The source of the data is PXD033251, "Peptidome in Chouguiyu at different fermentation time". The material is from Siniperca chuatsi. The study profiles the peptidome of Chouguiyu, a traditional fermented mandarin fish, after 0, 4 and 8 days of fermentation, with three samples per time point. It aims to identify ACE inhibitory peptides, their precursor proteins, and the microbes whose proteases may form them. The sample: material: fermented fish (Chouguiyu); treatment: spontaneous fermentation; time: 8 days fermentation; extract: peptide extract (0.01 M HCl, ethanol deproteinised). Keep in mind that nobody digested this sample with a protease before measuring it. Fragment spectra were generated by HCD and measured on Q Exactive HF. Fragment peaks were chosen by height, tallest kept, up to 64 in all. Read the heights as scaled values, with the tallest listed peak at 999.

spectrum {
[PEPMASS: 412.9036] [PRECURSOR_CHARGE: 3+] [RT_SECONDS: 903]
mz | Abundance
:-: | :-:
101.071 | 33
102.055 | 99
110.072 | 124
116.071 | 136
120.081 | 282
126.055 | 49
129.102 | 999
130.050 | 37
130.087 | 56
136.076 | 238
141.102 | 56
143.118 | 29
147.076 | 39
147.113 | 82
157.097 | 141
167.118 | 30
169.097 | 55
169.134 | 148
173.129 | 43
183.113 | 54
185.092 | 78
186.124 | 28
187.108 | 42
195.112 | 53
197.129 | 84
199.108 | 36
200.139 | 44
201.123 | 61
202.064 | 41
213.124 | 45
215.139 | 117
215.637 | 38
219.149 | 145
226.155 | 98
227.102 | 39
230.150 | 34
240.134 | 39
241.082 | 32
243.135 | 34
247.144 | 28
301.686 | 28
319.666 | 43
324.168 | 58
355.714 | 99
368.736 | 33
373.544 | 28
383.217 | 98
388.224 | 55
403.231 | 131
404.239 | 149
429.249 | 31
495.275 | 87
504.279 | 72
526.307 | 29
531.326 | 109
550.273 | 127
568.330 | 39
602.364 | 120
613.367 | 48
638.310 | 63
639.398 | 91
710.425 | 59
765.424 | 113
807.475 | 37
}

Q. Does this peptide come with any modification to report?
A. No, there is none to report.

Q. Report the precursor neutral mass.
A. That works out to 1235.689 Da: (m/z − 1.00728) × 3.

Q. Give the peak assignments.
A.
102.06  immonium E
136.08  immonium Y
213.12  b2-17
230.15  b2
301.69  y5^2
383.22  y6^2
403.23  y3
495.28  y8-18^2
504.28  y8^2
531.33  y4
568.33  y9^2
602.36  y5
765.42  y6

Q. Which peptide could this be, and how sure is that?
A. TKEIYAKLRD
Certainty: confident

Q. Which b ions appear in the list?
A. b2.

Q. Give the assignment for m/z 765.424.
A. Ion y6 is the peak at m/z 765.424: the last 6 residues (YAKLRD), charge 1+.

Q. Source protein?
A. creatine kinase (C7ASM1), residues 35 to 44.

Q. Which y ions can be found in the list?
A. y3, y4, y5, y6, y8 and y9.